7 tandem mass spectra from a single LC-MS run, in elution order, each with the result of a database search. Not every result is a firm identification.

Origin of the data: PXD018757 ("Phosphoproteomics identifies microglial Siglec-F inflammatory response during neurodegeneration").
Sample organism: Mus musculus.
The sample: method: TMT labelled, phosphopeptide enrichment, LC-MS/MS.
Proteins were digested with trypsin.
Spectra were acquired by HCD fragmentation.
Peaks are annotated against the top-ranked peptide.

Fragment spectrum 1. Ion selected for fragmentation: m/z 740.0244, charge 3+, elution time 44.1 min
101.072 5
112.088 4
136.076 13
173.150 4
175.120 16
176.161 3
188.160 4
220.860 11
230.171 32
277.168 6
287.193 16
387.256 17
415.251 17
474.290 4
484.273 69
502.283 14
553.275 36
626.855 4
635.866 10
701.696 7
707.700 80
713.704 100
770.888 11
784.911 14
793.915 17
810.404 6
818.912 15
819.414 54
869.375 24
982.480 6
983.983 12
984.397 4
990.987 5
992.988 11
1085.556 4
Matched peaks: 175.120 [y1 +R] | 553.275 [y4 +YQS] | 869.375 [y8] | 984.397 [y9 +D] | 818.912 [y13++] | 287.193 [b1 +[+229.1629]-G] | 415.251 [b2 +Q] | 810.404 [y13-NH3++] | 484.273 [b3-H3PO4] | 387.256 [a2] | 101.072 [imm(Q)] | 112.088 [imm(R-NH3)] | 136.076 [imm(Y)] | 230.171 [tag ion]
Peptide call: [+229.1629]-GQS[+79.9663]PPTK[+229.1629]DGGSDYQSR [80%] / [+229.1629]-GQSPPT[+79.9663]K[+229.1629]DGGSDYQSR [10%]
These differ only in where the modification sits.
Protein match: Misshapen-like kinase 1 (Mink1, Q9JM52)
Taxon: Mus musculus
Measured neutral mass: 2217.051 Da

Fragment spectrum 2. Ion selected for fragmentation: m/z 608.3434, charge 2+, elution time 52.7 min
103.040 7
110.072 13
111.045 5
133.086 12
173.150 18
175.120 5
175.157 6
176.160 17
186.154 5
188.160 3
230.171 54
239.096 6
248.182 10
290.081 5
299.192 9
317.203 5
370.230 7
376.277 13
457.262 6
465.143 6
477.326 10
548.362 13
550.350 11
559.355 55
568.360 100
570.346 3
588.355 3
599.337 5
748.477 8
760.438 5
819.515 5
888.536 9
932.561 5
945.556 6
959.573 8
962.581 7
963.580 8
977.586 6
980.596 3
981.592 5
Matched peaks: 376.277 [y1 +K[+229.1629]] | 477.326 [y2 +T] | 548.362 [y3 +A] | 748.477 [y5 +SL] | 819.515 [y6 +A] | 370.230 [b2-H3PO4] | 457.262 [b3-H3PO4] | 570.346 [b4-H3PO4] | 559.355 [precursor-H3PO4++] | 599.337 [precursor-H2O++] | 230.171 [tag ion]
Peptide call: [+229.1629]-S[+79.9663]ASLATK[+229.1629] [98%]
Formula: C44[13C]8H93N10[15N]2O18P
Monoisotopic mass: 1214.6677 Da
Protein match: Golgin subfamily A member 7B (GOLGA7B, Q9D428)
Taxon: Mus musculus
Measured neutral mass: 1214.672 Da
Residues the ladder does not order: S3-L4

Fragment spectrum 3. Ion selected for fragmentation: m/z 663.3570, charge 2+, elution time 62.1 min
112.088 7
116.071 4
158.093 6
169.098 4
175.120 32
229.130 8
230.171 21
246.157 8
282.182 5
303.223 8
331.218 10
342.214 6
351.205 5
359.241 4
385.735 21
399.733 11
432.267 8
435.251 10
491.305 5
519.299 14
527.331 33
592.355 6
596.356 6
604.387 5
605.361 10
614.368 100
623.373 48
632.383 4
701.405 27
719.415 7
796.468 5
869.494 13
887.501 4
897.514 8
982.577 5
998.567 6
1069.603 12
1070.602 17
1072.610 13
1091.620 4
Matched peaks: 175.120 [y1 +R] | 246.157 [y2 +A] | 359.241 [y3 +L] | 527.331 [y5 +PA] | 331.218 [b1 +[+229.1629]-T] | 432.267 [b2 +T] | 519.299 [b3 +S] | 632.383 [b4 +I] | 158.093 [y1-NH3] | 229.130 [y2-NH3] | 342.214 [y3-NH3] | 596.356 [y6-H3PO4] | 796.468 [y8-H3PO4] | 897.514 [y9-H3PO4] | 701.405 [b5-H3PO4] | 869.494 [b7-H3PO4] | 982.577 [b8-H3PO4] | 303.223 [a1] | 491.305 [a3] | 604.387 [a4] | 614.368 [precursor-H3PO4++] | 169.098 [int. PA] | 282.182 [int. PAL] | 112.088 [imm(R-NH3)] | 230.171 [tag ion]
Peptide call: [+229.1629]-TTSIS[+79.9663]PALAR [99%]
Formula: C51[13C]4H98N14[15N]O20P
Monoisotopic mass: 1324.6955 Da
Protein match: Traf2 and NCK-interacting protein kinase (Tnik, P83510)
Taxon: Mus musculus
Measured neutral mass: 1324.699 Da
Residues the ladder does not order: P6-A7

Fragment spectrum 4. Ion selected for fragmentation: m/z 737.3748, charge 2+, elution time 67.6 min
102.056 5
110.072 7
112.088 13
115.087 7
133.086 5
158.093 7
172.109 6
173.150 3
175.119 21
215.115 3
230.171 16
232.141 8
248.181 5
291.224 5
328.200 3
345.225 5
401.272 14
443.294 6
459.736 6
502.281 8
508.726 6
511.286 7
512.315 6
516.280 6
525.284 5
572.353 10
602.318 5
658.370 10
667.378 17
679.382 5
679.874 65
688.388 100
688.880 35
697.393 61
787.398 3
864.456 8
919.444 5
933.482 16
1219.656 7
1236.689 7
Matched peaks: 175.119 [y1 +R] | 232.141 [y2 +G] | 345.225 [y3 +L] | 572.353 [y5 +NL] | 864.456 [y7 +YE] | 443.294 [b2 +[+229.1629]-GR] | 508.726 [b6++] | 158.093 [y1-NH3] | 215.115 [y2-NH3] | 328.200 [y3-NH3] | 933.482 [y8-H3PO4] | 512.315 [b3-H3PO4] | 459.736 [b6-H3PO4++] | 516.280 [b7-H3PO4++] | 688.388 [precursor-H3PO4++] | 102.056 [imm(E)] | 112.088 [imm(R-NH3)] | 230.171 [tag ion]
Peptide call: [+229.1629]-GRS[+79.9663]YENLLGR [99%]
Formula: C57[13C]4H102N18[15N]O21P
Monoisotopic mass: 1472.7340 Da
Protein match: Apical junction component 1 homolog (Ajm1, A2AJA9)
Taxon: Mus musculus
Measured neutral mass: 1472.735 Da
Residues the ladder does not order: G1-R2, Y4-E5

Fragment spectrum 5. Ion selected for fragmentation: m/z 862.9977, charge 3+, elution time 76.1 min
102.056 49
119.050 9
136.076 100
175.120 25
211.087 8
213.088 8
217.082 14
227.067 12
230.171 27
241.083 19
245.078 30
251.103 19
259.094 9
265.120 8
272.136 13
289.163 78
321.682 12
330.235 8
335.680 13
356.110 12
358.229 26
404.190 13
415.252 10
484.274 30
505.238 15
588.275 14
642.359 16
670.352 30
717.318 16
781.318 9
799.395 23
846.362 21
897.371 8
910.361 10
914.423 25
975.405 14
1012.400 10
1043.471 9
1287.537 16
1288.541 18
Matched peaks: 175.120 [y1 +R] | 289.163 [y2 +N] | 404.190 [y3 +D] | 505.238 [y4 +T] | 781.318 [y6 +EM[+15.9949]] | 910.361 [y7 +E] | 358.229 [b1 +[+229.1629]-Q] | 415.252 [b2 +G] | 897.371 [b5 +S[+79.9663]WE] | 1012.400 [b6 +D] | 272.136 [y2-NH3] | 588.275 [y5-CH4SO] | 717.318 [y6-CH4SO] | 846.362 [y7-CH4SO] | 975.405 [y8-CH4SO] | 484.274 [b3-H3PO4] | 670.352 [b4-H3PO4] | 799.395 [b5-H3PO4] | 914.423 [b6-H3PO4] | 1043.471 [b7-H3PO4] | 1287.537 [b9-H3PO4] | 330.235 [a1] | 217.082 [int. TD] | 227.067 [int. ED-H2O] | 241.083 [int. EE-H2O] | 245.078 [int. ED] | 259.094 [int. EE] | 102.056 [imm(E)] | 136.076 [imm(Y)] | 230.171 [tag ion] | 1288.541 [b9-H3PO4 isotope]
Peptide call: [+229.1629]-QGS[+79.9663]WEDEEDYEEEM[+15.9949]TDNR [99%]
Formula: C99[13C]4H149N25[15N]O48PS
Monoisotopic mass: 2585.9580 Da
Protein match: Voltage-dependent L-type calcium channel subunit beta-1 (Cacnb1, Q8R3Z5)
Taxon: Mus musculus
Measured neutral mass: 2585.971 Da
Residues the ladder does not order: S3-E5, E7-E11, E13-M14

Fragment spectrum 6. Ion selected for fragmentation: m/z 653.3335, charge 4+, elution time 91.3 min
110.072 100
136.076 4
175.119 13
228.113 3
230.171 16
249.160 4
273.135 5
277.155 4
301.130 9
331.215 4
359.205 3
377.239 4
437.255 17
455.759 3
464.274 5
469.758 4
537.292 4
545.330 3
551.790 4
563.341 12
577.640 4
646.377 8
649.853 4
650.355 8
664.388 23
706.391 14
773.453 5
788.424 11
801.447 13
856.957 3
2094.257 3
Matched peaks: 175.119 [y1 +R] | 331.215 [y3++ +K[+229.1629]E] | 437.255 [y5++ +PD] | 377.239 [b1 +[+229.1629]-F] | 464.274 [b2 +S] | 563.341 [b3 +V] | 664.388 [b4 +T] | 801.447 [b5 +H] | 469.758 [b6++ +H] | 649.853 [y9-H3PO4++] | 706.391 [y10-H3PO4++] | 545.330 [b3-H2O] | 646.377 [b4-H2O] | 773.453 [a5] | 249.160 [int. YL-CO] | 273.135 [int. HY-CO] | 277.155 [int. YL] | 301.130 [int. HY] | 110.072 [imm(H)] | 136.076 [imm(Y)] | 230.171 [tag ion]
Peptide call: [+229.1629]-FSVTHHYLVQES[+79.9663]PDK[+229.1629]ER [99%]
Formula: C108[13C]8H179N28[15N]2O36P
Monoisotopic mass: 2609.3045 Da
Protein match: Rab3 GTPase-activating protein catalytic subunit (Rab3gap1, Q80UJ7)
Taxon: Mus musculus
Measured neutral mass: 2609.305 Da
Residues the ladder does not order: Y7-S12, P13-D14, K15-E16

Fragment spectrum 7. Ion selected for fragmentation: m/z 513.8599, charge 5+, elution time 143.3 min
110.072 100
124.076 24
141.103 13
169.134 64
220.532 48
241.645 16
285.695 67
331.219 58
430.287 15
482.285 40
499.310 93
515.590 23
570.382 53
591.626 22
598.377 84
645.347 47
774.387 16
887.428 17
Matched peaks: 482.285 [y4] | 241.645 [y4++] | 645.347 [y5 +Y] | 774.387 [y6 +E] | 515.590 [y13+++] | 591.626 [y15+++ +VE] | 331.219 [b1 +[+229.1629]-T] | 430.287 [b2 +V] | 499.310 [b3-H3PO4] | 598.377 [b4-H3PO4] | 887.428 [b14-H2O++] | 110.072 [imm(H)]
Peptide call: [+229.1629]-TVS[+79.9663]VPVEGRPHGEHEYHLGR [90%]
Formula: C106[13C]4H171N33[15N]O35P
Monoisotopic mass: 2564.2488 Da
Protein match: Ras/Rap GTPase-activating protein SynGAP (Syngap1, F6SEU4)
Taxon: Mus musculus
Measured neutral mass: 2564.263 Da
Residues the ladder does not order: S3-P5, V6-E7, G8-H14, H17-R20